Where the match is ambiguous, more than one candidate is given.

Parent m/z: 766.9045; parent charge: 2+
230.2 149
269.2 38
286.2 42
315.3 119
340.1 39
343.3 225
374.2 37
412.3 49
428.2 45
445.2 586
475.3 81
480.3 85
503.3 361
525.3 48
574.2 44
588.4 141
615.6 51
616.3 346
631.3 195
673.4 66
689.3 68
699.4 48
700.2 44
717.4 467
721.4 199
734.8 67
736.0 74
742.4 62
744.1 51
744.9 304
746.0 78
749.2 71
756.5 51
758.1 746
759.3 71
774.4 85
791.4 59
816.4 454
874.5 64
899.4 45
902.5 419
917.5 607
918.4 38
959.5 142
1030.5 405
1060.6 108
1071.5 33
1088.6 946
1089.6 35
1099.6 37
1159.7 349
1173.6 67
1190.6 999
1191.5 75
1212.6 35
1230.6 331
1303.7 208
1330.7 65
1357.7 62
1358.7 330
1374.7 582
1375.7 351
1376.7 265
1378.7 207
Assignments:
374.2	y3
445.2	y4
574.2	y5
631.3	y6
816.4	y8
917.5	y9
1030.5	y10
1190.6	y11
343.3	b1
503.3	b2
616.3	b3
717.4	b4
774.4	b5
902.5	b6
959.5	b7
1088.6	b8
1159.7	b9
1230.6	b10
1358.7	b11
286.2	y2-NH3
428.2	y4-NH3
742.4	y7-NH3
899.4	y9-H2O
1173.6	y11-NH3
699.4	b4-H2O
756.5	b5-H2O
1071.5	b8-NH3
1212.6	b10-H2O
315.3	a1
475.3	a2
588.4	a3
689.3	a4
874.5	a6
1060.6	a8
1330.7	a11
758.1	precursor-H2O(2+)
918.4	y9 M+1
1089.6	b8 M+1
1191.5	y11 M+1
Proposed sequence: [TMT6plex]-LC[Carbamidomethyl]LTGQGEAAQR
Conf.: 99%
Alternatives: none in contention
Modified residues: a TMT 6/10/11-plex tag on the N-terminus and carbamidomethylation on C2; Monoisotopic mass: 1531.7980 Da; Matched intensity: 74%; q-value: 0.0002; Species: Rattus norvegicus; Order not shown by the fragments: none

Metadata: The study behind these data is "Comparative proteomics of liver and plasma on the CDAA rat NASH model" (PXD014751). The material is from Rattus norvegicus. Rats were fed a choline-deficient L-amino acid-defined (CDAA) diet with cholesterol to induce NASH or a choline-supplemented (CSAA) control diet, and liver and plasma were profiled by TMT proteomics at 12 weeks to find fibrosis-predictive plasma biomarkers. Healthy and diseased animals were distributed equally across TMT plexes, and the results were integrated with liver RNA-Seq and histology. enzyme=trypsin. Instrument: Orbitrap Fusion Lumos; fragmentation: CID. MS2 resolution: low (0.5 m/z tolerance).